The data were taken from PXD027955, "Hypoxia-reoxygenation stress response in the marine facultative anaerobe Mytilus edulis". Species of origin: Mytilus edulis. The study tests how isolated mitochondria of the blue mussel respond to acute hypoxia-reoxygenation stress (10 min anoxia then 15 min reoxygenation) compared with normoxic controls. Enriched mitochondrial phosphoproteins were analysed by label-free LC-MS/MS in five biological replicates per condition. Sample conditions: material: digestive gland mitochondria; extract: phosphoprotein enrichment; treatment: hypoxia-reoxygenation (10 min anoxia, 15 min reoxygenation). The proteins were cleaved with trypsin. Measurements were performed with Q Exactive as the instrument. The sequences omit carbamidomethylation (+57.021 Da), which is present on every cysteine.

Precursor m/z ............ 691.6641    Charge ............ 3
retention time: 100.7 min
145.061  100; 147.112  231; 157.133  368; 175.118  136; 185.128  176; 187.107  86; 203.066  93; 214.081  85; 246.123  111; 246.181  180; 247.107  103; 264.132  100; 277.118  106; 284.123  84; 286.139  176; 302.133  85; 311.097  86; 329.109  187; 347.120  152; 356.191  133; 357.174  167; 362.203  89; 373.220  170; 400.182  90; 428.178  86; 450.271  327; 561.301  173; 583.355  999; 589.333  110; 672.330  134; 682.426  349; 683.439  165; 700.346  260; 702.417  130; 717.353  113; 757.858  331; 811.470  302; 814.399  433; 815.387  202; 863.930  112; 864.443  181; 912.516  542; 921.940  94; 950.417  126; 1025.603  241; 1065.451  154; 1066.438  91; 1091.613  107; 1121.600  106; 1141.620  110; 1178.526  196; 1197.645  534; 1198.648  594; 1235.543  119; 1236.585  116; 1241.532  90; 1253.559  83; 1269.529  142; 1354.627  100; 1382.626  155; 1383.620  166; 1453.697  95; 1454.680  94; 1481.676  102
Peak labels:
mz,ion
814.399,y14++
757.858,y13++
450.271,y4
700.346,y12++
147.112,y1
329.109,b4-H2O
246.181,y2
286.139,int(LDG)
561.301,y10++
347.120,b4
863.930,y15++
1121.600,y10
145.061,b2
428.178,b5-H2O
214.081,b3-H2O
302.133,int(SDV)
284.123,int(SDV-H2O)
Sequences that fit:
* GSSDVIDYN[Deamidated]GERTLDGFVK (secure)
PTMs: deamidation on N9 | Chemical formula: C89H137N23O34 | Theoretical neutral mass: 2071.9698 Da | Backbone bonds with an ion: 9 of 18 | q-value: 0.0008 | Protein: Protein disulfide-isomerase (MEDL_49254, A0A8S3TYR7) | Location: 445-463 | Measured neutral mass: 2071.970 Da | Order taken from the database: G1-S2, S3-D4, Y8-N9, G10-D15, G16-F17